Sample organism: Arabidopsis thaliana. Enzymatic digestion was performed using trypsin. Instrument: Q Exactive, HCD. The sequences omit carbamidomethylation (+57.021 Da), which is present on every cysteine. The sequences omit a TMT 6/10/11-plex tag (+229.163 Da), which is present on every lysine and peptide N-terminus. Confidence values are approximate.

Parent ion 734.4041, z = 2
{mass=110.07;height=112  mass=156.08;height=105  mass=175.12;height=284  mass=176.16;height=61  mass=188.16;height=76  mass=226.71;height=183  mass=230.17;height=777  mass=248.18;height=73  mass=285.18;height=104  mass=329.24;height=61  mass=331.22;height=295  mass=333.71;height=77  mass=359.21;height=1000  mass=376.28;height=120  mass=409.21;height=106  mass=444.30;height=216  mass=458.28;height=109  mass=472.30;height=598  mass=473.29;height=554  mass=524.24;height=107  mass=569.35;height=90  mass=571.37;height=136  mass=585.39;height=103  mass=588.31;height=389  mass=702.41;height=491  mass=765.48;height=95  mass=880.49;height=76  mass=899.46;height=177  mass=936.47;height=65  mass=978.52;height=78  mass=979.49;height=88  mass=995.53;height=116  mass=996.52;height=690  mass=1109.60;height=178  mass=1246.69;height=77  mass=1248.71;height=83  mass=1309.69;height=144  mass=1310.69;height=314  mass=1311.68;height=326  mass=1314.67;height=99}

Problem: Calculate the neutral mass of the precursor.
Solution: Multiplying (m/z − 1.00728) by 2 gives a neutral mass of 1466.794 Da.

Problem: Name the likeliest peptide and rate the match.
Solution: {"ELPPVDDQVAR": "fairly confident, 90%"}

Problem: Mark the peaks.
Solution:
mz,ion
175.12,y1
230.17,cleaved tag
331.22,a1
359.21,b1
409.21,internal PPVD
444.30,a2
472.30,b2
473.29,y4
524.24,internal PPVDD
569.35,b3
588.31,y5
765.48,b5
880.49,b6
899.46,y8
978.52,y9-H2O
979.49,y9-NH3
995.53,b7
996.52,y9
1109.60,y10

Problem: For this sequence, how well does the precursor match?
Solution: We calculate m/z 734.4039, so the error is +0.3 ppm.